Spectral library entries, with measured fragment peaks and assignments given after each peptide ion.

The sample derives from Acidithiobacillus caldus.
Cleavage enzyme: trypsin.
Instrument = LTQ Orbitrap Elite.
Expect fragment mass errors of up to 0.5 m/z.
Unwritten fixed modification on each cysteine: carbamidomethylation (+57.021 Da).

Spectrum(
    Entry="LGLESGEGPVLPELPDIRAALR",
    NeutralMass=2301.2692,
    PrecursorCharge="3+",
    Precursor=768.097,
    x=np.array([945.53, 625.90, 946.02, 809.01, 809.49, 626.37, 780.50, 946.51, 780.99, 902.52, 902.05, 682.91, 1010.54, 781.50, 683.41, 682.42, 809.97, 903.00, 944.03, 874.05, 1079.59, 873.53, 865.99, 686.36, 754.40, 716.68, 626.89, 350.18, 743.40, 753.40, 1052.55, 649.37, 874.51, 1010.09, 756.05, 512.83, 687.33, 475.31, 1011.04, 574.29, 1053.62, 1008.55, 413.19, 1074.55, 539.31, 1001.05, 456.30, 557.31, 1083.68, 1083.14, 418.17, 385.19, 513.33, 578.31, 537.26, 426.04, 350.60, 500.32, 399.21, 573.29, 484.31, 482.26, 369.13, 1337.56]),
    rel=np.array([999, 958, 955, 949, 879, 713, 618, 589, 584, 447, 398, 369, 285, 275, 270, 259, 257, 254, 249, 246, 241, 213, 194, 171, 169, 163, 151, 150, 148, 148, 148, 147, 143, 139, 134, 128, 127, 119, 115, 108, 97, 91, 79, 77, 75, 69, 66, 65, 65, 62, 55, 52, 51, 50, 45, 40, 39, 38, 34, 33, 32, 32, 28, 27]),
    assignment=["y18^2+", "y11^2+", "", "y15^2+", "", "", "y14^2+", "", "", "", "y17^2+", "", "y19^2+", "", "", "y12^2+ or y6-NH3", "", "", "", "", "", "y16^2+", "", "b7", "", "", "", "y6^2+", "b8", "", "b11", "", "", "", "", "y9^2+", "", "", "", "", "b11 isotope", "", "b4", "", "b6-H2O", "y19-H2O^2+", "y8^2+", "b6", "", "", "", "a4", "", "", "", "", "", "b5", "", "", "", "b5-H2O", "", ""]
)
Confidence: 99%